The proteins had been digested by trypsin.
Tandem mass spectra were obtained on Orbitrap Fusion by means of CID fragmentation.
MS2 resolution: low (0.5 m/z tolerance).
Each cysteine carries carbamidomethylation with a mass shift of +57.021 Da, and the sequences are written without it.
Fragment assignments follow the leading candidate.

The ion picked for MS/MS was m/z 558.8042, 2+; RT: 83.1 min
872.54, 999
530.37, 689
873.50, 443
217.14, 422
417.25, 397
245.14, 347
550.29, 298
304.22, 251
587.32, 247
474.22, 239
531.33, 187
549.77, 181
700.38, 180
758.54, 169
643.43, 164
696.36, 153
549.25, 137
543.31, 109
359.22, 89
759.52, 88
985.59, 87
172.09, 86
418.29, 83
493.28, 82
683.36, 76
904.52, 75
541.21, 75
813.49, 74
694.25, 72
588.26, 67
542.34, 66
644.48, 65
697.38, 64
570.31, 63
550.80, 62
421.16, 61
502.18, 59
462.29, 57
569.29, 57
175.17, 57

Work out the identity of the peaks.
- 175.17: y1 +R
- 304.22: y2 +E
- 417.25: y3 +I
- 530.37: y4 +L
- 643.43: y5 +I
- 758.54: y6 +D
- 872.54: y7 +N
- 985.59: y8 +L
- 493.28: y8++
- 245.14: b2 +ML
- 359.22: b3 +N
- 474.22: b4 +D
- 587.32: b5 +I
- 700.38: b6 +L
- 813.49: b7 +I
- 569.29: b5-H2O
- 570.31: b5-NH3
- 683.36: b6-NH3
- 217.14: a2
- 549.77: prec-H2O++
- 418.29: y3 isotope
- 531.33: y4 isotope
- 588.26: b5 isotope
- 644.48: y5 isotope
- 759.52: y6 isotope
- 873.50: y7 isotope

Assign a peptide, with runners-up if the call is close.
#1 MLNDILIER | 0.99